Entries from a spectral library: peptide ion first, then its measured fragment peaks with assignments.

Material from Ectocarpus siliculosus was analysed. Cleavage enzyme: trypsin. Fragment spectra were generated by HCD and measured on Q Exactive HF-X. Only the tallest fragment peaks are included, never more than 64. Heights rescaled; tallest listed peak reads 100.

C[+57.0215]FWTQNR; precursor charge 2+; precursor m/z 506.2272
[70.066,12]
[72.081,31]
[74.061,4] [imm T]
[84.081,17]
[86.097,100]
[101.071,4] [imm Q]
[102.092,14]
[110.072,12]
[120.081,17] [imm F]
[123.117,10]
[129.102,60]
[130.065,5]
[130.086,5]
[133.043,11] [a1]
[136.076,14]
[141.102,9]
[147.113,10]
[159.091,10] [imm W]
[159.113,15]
[173.129,21]
[175.071,4]
[175.119,14] [y1]
[178.053,5]
[186.124,4]
[187.108,10]
[189.102,5]
[201.123,16]
[202.108,14]
[204.134,24]
[215.553,4]
[242.186,4]
[251.102,7]
[262.056,5]
[263.085,5]
[272.124,8]
[280.111,47] [a2]
[284.185,4]
[284.683,13]
[288.203,4]
[306.199,4]
[308.104,9] [b2]
[324.146,4]
[332.230,4]
[346.149,5]
[359.155,5]
[384.735,16]
[406.255,6]
[406.748,15]
[417.222,4] [y3]
[420.243,4]
[445.313,7]
[456.756,6]
[518.267,22] [y4]
[522.811,5]
[523.299,8]
[531.277,4]
[585.371,4]
[609.323,14]
[658.857,10]
[694.353,4]
[702.372,14]
[704.346,33] [y5]
[804.410,7]
[805.402,4]
Estimated confidence: 98%

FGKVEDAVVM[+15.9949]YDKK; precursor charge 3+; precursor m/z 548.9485
[120.081,70] [imm F]
[129.103,100] [y1-H2O]
[130.087,17] [y1-NH3]
[136.076,30] [imm Y]
[147.113,26] [y1]
[159.076,7]
[166.087,8]
[173.092,8]
[173.129,10]
[175.119,24]
[183.077,7]
[186.125,23]
[191.118,13]
[201.087,31]
[201.122,9]
[207.113,15]
[212.103,11]
[215.103,9]
[215.698,9]
[219.113,23]
[219.150,13]
[226.120,6]
[229.117,9]
[247.112,9]
[247.144,7]
[268.063,10]
[272.125,9]
[275.208,26] [y2]
[285.089,9]
[312.119,8]
[330.134,8]
[333.193,6] [b3]
[348.156,24]
[363.713,10]
[374.183,7]
[400.203,10] [y6++]
[419.192,13]
[451.230,10]
[459.743,8]
[460.238,13]
[506.236,7]
[515.322,19]
[533.210,10]
[543.282,11]
[553.299,17] [y4]
[557.286,6]
[591.323,7]
[597.210,13]
[619.320,13]
[636.335,20] [y5-CH4SO]
[676.338,23]
[693.364,10]
[699.370,7]
[700.335,29] [y5]
[726.414,26]
[729.355,6] [b7-H2O]
[735.405,20] [y6-CH4SO]
[736.395,8]
[747.368,46] [b7]
[799.403,29] [y6]
[804.441,10]
[846.441,24] [b8]
[849.493,9]
[861.433,7]
Estimated confidence: 99%

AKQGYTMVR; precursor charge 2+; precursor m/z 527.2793
[84.045,3] [imm Q-NH3]
[84.081,6] [imm K-NH3]
[86.097,2]
[87.056,6]
[92.017,2]
[101.071,2] [imm Q]
[102.056,12]
[110.072,3]
[112.087,2] [imm R-NH3]
[113.071,1]
[123.989,4]
[129.103,56]
[129.111,1]
[131.082,100]
[136.076,1] [imm Y]
[147.113,2]
[155.118,2]
[158.093,2] [y1-NH3]
[159.061,1]
[159.077,48]
[173.092,6]
[175.119,16] [y1]
[178.054,26]
[183.113,2] [b2-NH3]
[192.999,1]
[200.140,14] [b2]
[201.088,4]
[210.026,37]
[212.021,2]
[222.124,3]
[227.067,2]
[274.189,2] [y2]
[288.120,2]
[302.291,1]
[306.160,27]
[310.188,2] [b3-H2O]
[317.110,2]
[328.198,6] [b3]
[375.182,4]
[405.227,2] [y3]
[418.709,5] [y7-H2O++]
[458.732,3]
[490.208,8]
[491.765,5] [y8++]
[506.280,4] [y4]
[518.766,3] [precursor-NH3++]
[539.183,2]
[601.239,2]
[619.252,9]
[635.231,2]
[650.177,5]
[651.209,2]
[653.234,2]
[668.227,6]
[669.341,3] [y5]
[726.360,19] [y6]
[765.203,14]
[777.316,5]
[836.403,2] [y7-H2O]
[837.398,5] [y7-NH3]
[854.419,28] [y7]
[876.238,3]
[894.246,22]
[965.284,2]
Estimated confidence: 99%